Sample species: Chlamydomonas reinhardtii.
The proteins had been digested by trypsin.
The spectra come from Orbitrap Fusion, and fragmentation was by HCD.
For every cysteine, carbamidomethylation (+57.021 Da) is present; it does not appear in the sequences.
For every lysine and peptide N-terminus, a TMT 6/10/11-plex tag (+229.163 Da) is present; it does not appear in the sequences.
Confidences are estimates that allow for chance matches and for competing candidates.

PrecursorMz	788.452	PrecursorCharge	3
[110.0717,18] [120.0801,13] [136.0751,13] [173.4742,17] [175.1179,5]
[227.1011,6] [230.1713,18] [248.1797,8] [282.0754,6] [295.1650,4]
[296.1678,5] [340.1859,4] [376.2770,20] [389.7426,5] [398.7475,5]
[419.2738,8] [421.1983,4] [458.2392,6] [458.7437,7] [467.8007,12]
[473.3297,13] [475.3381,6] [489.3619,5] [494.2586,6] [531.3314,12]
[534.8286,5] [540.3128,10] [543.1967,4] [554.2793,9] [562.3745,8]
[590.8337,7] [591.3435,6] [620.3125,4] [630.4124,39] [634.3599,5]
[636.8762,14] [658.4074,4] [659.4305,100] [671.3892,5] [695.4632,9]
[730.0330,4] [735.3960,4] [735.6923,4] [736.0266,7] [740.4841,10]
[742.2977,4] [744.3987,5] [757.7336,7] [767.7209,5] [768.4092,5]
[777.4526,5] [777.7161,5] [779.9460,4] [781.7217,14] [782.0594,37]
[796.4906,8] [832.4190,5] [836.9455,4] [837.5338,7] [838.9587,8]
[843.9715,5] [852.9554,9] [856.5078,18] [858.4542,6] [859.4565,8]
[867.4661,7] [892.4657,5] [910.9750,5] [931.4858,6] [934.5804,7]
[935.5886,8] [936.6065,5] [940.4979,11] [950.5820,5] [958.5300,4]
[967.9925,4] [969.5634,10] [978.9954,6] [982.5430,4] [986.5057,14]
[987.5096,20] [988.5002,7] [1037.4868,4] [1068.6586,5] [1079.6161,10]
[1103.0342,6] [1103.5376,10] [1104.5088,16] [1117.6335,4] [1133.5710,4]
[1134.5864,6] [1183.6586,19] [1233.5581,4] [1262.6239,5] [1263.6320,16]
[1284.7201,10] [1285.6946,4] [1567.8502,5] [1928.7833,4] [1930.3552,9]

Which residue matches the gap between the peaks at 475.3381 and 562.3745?
The separation is 87.0364, consistent with serine (S) at residue mass 87.0320.

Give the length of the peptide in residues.
The peptide is 17 residues long.

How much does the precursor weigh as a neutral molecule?
2362.334 Da, where the mass equals 3 times (m/z − 1.00728).

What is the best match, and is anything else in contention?
STIVPELVDTPWHPSVK (prob. 99%)

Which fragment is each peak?
376.2770 [y1 +K]; 475.3381 [y2 +V]; 562.3745 [y3 +S]; 659.4305 [y4 +P]; 796.4906 [y5 +H]; 398.7475 [y5++]; 1079.6161 [y7 +PW]; 540.3128 [y7++]; 590.8337 [y8++ +T]; 867.4661 [y13++]; 531.3314 [b3 +STI]; 630.4124 [b4 +V]; 856.5078 [b6 +PE]; 969.5634 [b7 +L]; 1068.6586 [b8 +V]; 1183.6586 [b9 +D]; 1284.7201 [b10 +T]; 1567.8502 [b12 +PW]; 852.9554 [b13++ +H]; 389.7426 [y5-H2O++]; 858.4542 [y13-H2O++]; 843.9715 [b13-H2O++]; 892.4657 [b14-H2O++]; 340.1859 [int(PEL)]; 421.1983 [int(PWH)]; 554.2793 [int(PELVD)]; 110.0717 [immonium H]; 230.1713 [cleaved tag]

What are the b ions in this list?
b3, b4, b6, b7, b8, b9, b10, b12 and b13.

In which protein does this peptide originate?
Amine oxidase (CHLRE_13g572750v5, A0A2K3CZT6), residues 637 to 653.